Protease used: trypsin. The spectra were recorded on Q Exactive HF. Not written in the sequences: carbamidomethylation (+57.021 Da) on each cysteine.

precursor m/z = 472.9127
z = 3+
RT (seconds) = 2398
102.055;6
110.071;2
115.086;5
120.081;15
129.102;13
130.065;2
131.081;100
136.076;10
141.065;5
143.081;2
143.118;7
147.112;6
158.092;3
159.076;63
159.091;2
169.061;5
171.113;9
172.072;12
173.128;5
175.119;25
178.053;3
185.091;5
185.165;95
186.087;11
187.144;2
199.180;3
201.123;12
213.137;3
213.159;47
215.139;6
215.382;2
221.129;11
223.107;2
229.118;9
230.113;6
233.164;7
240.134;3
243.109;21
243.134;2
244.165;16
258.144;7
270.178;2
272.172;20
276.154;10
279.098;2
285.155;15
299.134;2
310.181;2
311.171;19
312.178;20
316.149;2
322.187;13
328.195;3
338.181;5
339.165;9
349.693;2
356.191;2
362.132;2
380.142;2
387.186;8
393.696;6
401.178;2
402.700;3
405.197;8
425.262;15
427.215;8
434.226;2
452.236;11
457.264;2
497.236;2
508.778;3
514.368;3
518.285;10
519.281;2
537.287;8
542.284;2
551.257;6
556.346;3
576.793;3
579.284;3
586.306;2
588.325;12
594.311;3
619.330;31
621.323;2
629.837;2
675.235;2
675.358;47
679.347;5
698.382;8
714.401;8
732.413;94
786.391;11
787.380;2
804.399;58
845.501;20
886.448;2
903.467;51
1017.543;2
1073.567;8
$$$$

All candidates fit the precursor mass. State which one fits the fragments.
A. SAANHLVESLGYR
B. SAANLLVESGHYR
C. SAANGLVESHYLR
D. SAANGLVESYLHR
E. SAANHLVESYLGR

Candidate D.

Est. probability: 0.99
Annotated peaks: 175.119 y1, 312.178 y2, 425.262 y3, 213.137 y3 2+, 588.325 y4, 675.358 y5, 338.181 y5 2+, 804.399 y6, 402.700 y6 2+, 903.467 y7, 452.236 y7 2+, 508.778 y8 2+, 1073.567 y9, 537.287 y9 2+, 594.311 y10 2+, 629.837 y11 2+, 159.076 b2, 230.113 b3, 401.178 b5, 158.092 y1-NH3, 786.391 y6-H2O, 787.380 y6-NH3, 393.696 y6-H2O 2+, 886.448 y7-NH3, 621.323 y11-NH3 2+, 141.065 b2-H2O, 497.236 b6-NH3, 131.081 a2, 115.086 int(AA-CO), 143.081 int(AA), 143.118 int(GL-CO), 171.113 int(GL), 172.072 int(NG), 185.165 int(LV-CO), 186.087 int(AN), 201.123 int(VE-CO), 213.159 int(LV), 229.118 int(VE), 243.109 int(ANG), 285.155 int(NGL), 316.149 int(VES), 356.191 int(ANGL), 362.132 int(ESY-H2O), 380.142 int(ESY), 102.055 E immonium, 110.071 H immonium, 136.076 Y immonium